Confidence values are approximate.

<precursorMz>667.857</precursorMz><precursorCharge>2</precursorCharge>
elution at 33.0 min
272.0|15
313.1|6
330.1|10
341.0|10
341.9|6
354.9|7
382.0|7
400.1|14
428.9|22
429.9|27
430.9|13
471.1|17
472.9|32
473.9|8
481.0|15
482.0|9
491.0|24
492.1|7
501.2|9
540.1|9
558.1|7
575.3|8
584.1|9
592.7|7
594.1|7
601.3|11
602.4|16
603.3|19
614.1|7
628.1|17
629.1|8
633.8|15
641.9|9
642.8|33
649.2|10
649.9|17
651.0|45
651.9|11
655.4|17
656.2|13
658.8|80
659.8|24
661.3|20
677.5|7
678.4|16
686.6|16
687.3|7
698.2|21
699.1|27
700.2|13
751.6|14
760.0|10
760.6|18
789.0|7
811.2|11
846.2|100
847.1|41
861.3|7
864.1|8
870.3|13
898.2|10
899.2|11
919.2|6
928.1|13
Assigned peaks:
272.0	y2
382.0	y3-H2O
400.1	y3
471.1	y4
584.1	y5
603.3	y11²⁺
658.8	precursor-H2O²⁺
698.2	y6
846.2	b8-H2O
847.1	b8-H2O isotope
864.1	b8
898.2	y8
Potential peptides:
1. EGSYSLNIAKPR: high
Chemical formula: C58H95N17O19 | Monoisotopic mass: 1333.6990 Da | Backbone bonds with an ion: 7 of 11 | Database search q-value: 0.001 | Neutral mass: 1333.699 Da | Residues the ladder does not order: G2-Y4, S5-L6, P11-R12

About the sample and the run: Enzyme: trypsin. Fragmented using CID. MS2 resolution: low (0.5 m/z tolerance).